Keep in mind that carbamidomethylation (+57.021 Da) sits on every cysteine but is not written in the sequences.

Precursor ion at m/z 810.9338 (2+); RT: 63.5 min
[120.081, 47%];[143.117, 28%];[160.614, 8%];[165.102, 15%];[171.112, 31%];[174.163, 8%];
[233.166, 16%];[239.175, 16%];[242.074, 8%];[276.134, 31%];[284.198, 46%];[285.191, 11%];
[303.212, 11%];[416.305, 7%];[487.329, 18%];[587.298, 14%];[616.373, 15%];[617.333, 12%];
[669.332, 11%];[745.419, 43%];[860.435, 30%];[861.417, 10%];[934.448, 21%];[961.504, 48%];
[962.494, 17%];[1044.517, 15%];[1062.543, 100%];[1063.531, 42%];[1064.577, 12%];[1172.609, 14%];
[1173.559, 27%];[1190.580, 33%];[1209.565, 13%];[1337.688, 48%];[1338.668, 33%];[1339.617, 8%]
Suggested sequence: GLIFQTTDEEALRK [99%]
Modified residues: none; Mass error: +0.7 ppm; Cleavages seen: 11 of 13; Protein: Tyrosine--tRNA ligase (tyrS, Q04I74); Protein positions: 11-24; Observed mass: 1619.853 Da; Stretches of unproven order: G1-L2, R13-K14
Fragment assignments: y9 (1062.54), y8 (961.50), y11 (1337.69), imm. F (120.08), b3 (284.20), y6 (745.42), y10 (1190.58), b2 (171.11), int. FQ (276.13), y7 (860.44), a2 (143.12), y10-NH3 (1173.56), y4 (487.33), y5 (616.37), y9-H2O (1044.52), y10-H2O (1172.61), y10-NH3 2+ (587.30), y2 (303.21), y11 2+ (669.33), y3 (416.31)

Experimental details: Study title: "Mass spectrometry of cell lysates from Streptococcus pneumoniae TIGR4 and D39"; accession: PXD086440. Species listed for the study: Streptococcus pneumoniae TIGR4 and Streptococcus pneumoniae D39. Protein digestion was performed with trypsin. The measurements were made on Q Exactive HF.